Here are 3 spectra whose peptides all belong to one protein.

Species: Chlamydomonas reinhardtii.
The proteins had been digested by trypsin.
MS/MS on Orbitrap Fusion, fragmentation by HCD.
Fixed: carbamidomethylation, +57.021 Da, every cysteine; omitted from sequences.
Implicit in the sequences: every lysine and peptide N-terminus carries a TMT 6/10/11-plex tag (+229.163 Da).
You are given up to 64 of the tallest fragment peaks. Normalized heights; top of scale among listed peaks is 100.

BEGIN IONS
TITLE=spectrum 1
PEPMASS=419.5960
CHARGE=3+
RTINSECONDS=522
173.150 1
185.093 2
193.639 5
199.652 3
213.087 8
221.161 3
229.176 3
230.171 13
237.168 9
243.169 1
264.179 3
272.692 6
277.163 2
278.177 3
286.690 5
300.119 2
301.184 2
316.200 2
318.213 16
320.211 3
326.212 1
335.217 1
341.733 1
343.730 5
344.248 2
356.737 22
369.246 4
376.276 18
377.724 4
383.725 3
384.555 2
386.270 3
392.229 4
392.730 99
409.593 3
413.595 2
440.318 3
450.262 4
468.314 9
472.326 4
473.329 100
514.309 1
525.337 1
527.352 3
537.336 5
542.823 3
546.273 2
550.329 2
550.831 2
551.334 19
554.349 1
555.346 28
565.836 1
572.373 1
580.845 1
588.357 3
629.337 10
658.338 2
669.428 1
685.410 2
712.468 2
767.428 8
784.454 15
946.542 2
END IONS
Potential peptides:
1. RVSPDPK (almost certain, 99%)
Fragment annotation: y1 376.276, y2 473.329, y2 2+ 237.168, y3 588.357, y4 685.410, b1 386.270, b1 2+ 193.639, b3 572.373, b3 2+ 286.690, b4 669.428, b4 2+ 335.217, b5 784.454, b5 2+ 392.730, b2-NH3 468.314, b3-NH3 555.346, b3-NH3 2+ 278.177, b4-H2O 2+ 326.212, b5-NH3 767.428, b5-H2O 2+ 383.725, p-H2O 3+ 413.595, int(SP) 185.093, int(PD) 213.087, int(SPD) 300.119, whole tag 230.171

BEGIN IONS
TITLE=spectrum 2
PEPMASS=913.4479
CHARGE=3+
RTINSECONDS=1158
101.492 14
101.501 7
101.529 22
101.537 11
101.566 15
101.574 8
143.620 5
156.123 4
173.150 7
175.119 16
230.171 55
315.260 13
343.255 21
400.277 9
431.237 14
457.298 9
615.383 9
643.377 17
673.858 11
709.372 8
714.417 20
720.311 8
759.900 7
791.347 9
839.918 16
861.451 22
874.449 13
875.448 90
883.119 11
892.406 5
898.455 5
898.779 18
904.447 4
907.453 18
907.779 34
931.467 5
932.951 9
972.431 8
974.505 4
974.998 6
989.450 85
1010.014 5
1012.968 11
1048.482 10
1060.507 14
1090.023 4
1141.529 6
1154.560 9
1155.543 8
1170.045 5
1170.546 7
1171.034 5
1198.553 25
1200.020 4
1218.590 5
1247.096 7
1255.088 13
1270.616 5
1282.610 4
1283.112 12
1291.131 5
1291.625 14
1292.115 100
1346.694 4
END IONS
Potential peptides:
1. LGGWACGECTAKPTACEQQR (almost certain, 99%)
Fragment annotation: y1 175.119, y3 431.237, y5 720.311, y6 791.347, y7 892.406, y8 989.450, y9 1346.694, y9 2+ 673.858, y10 2+ 709.372, y11 2+ 759.900, y12 2+ 839.918, y13 2+ 904.447, y14 2+ 932.951, y15 2+ 1012.968, y16 2+ 1048.482, y17 2+ 1141.529, y18 2+ 1170.045, y19 2+ 1198.553, b1 343.255, b2 400.277, b3 457.298, b4 643.377, b5 714.417, b6 874.449, b7 931.467, b8 1060.507, b12 2+ 875.448, b14 2+ 974.505, b15 2+ 1010.014, b16 2+ 1090.023, b17 2+ 1154.560, b18 2+ 1218.590, b19 2+ 1282.610, y8-NH3 972.431, a1 315.260, a4 615.383, p-H2O 3+ 907.453, p-NH3 3+ 907.779, whole tag 230.171, y18 2+ isotope 1170.546, b19 2+ isotope 1283.112

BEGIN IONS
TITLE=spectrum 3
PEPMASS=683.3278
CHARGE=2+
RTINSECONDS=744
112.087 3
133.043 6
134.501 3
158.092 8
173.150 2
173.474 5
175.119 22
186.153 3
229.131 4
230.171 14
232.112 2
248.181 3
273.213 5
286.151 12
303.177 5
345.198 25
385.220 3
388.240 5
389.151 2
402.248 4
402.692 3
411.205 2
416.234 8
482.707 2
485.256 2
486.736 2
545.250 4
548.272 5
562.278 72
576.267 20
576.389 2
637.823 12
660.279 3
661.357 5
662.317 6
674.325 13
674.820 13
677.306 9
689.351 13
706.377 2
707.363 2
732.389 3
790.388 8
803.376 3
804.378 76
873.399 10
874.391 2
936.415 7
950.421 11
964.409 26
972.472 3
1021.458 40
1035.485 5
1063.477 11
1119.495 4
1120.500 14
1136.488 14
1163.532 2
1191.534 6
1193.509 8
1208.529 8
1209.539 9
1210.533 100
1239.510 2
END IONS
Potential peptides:
1. DACLDCVGAR (almost certain, 99%)
Fragment annotation: y1 175.119, y3 303.177, y4 402.248, y5 562.278, y6 677.306, y7 790.388, y8 950.421, y9 1021.458, b1 345.198, b2 416.234, b3 576.267, b4 689.351, b5 804.378, b6 964.409, b7 1063.477, b8 1120.500, b9 1191.534, y1-NH3 158.092, y2-NH3 229.131, y3-NH3 286.151, y4-NH3 385.220, y5-NH3 545.250, y6-NH3 660.279, a2 388.240, a3 548.272, a4 661.357, a6 936.415, a7 1035.485, p-H2O 2+ 674.325, p-NH3 2+ 674.820, int(CLD) 389.151, Imm-R-NH3 112.087, Imm-C(cam) 133.043, whole tag 230.171

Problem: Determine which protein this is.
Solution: Chitin-binding type-4 domain-containing protein (CHLRE_06g273100v5, A0A2K3DNH4).

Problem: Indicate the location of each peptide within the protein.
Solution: RVSPDPK (137-143), DACLDCVGAR (431-440), LGGWACGECTAKPTACEQQR (441-460).

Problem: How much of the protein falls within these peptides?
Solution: The covered part amounts to 37 of 493 residues (8%).